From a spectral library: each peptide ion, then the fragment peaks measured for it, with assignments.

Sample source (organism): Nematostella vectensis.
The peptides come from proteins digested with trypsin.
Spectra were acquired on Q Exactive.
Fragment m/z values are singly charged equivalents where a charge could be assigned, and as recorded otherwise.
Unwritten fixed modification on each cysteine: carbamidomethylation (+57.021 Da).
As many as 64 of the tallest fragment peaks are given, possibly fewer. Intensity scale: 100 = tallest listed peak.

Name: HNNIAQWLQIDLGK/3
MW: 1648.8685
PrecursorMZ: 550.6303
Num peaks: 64
120.081 15
129.102 17 y1-H2O
130.065 22
130.086 6 y1-NH3
131.118 3
132.081 12
136.076 5
143.118 4
147.113 9 y1
159.092 100 immonium W
170.060 3
186.124 6 y2-H2O
187.087 7
187.144 11
197.129 5
200.103 6 internal AQ
204.134 23 y2
215.139 4
217.136 4
225.123 4
226.124 16
229.093 4 internal NN
240.121 11 b4++
242.150 11 internal LQ
252.109 14 b2
255.149 4
270.123 5
272.176 7 internal WL-CO
300.171 5 internal WL
317.218 30 y3
339.165 8
340.152 5
342.176 4 internal NNI
348.140 13 b3-H2O
357.177 8 internal QID
366.152 35 b3
410.199 8
413.213 4 internal NNIA
428.229 6 internal QWL
432.245 28 y4
432.709 3 b7++
451.243 13 a4
453.236 4
470.262 7 internal LQID
479.237 45 b4
522.281 4
530.295 5
533.251 6 b5-NH3
541.801 4 y9-H2O++
545.332 28 y5
567.298 6
650.334 4 a6
655.377 16 y6-H2O
656.362 39 y6-NH3
661.304 9 b6-NH3
673.387 44 y6
678.332 72 b6
786.470 31 y7
836.417 9 a7
845.452 5
847.385 4 b7-NH3
848.413 4
864.410 31 b7
972.549 21 y8
Probability correct: 0.99

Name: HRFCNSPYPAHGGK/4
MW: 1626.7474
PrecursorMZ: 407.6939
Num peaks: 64
120.081 10 immonium F
129.102 17 y1-H2O
130.086 4 y1-NH3
136.076 41 immonium Y
147.113 9 y1
165.102 6
175.120 4
187.144 35
192.111 10
195.087 12 internal HG
199.611 8 y4++
200.637 13
203.595 4
212.103 2
233.129 7
234.098 2
246.156 8
252.108 3 internal HGG
252.898 4
261.155 16 y3
266.124 4 internal AHG
270.118 4
283.656 10 y6++
291.137 3
294.119 3
303.215 7
311.172 3
335.652 2
344.161 7
354.669 3
358.158 12 b5++
379.162 4
380.203 4 y4-H2O
381.152 4
388.178 3
398.214 21 y4
434.212 3
440.239 4
441.191 3 b7-H2O++
441.695 8
449.730 7
466.886 3
469.253 8 y5
490.215 3
517.736 14
518.230 9
537.289 41
539.220 9
548.292 2
556.344 8
566.304 32 y6
613.368 2
698.300 10
700.349 3
716.309 14
784.326 36 b6-H2O
801.404 4
802.341 100 b6
898.454 14
899.389 28 b7
1062.457 17 b8
1273.007 2
1415.655 10
1664.409 2
Probability correct: 0.99

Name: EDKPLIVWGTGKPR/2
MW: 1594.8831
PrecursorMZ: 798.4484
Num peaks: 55
127.931 2
129.102 63
136.075 3
175.119 3 y1
187.144 2
211.144 8
226.119 6
226.154 3
244.130 6
244.166 25
254.036 2
255.109 2
272.171 11 y2
274.098 1
284.124 37
324.228 3 internal PLI
326.145 2
337.149 11
355.161 4 b3-H2O
357.250 21
369.213 3
373.170 2 b3
397.209 22
398.166 11
424.147 6
441.172 57
473.275 2
483.255 2
511.250 13
554.256 2
558.318 11
565.296 3 b5-H2O
583.311 2 b5
615.357 18 y6
640.368 35
641.367 35
668.406 2
678.386 6 b6-H2O
696.392 4 b6
754.409 22
755.412 45
777.452 2 b7-H2O
780.390 18
781.392 34
789.447 31 p-H2O++
795.454 3 b7
801.434 37 y7
900.505 37 y8
1006.438 3
1013.586 13 y9
1126.679 3 y10
1223.725 100 y11
1351.817 33 y12
1466.854 6 y13
1578.876 36
Probability correct: 0.99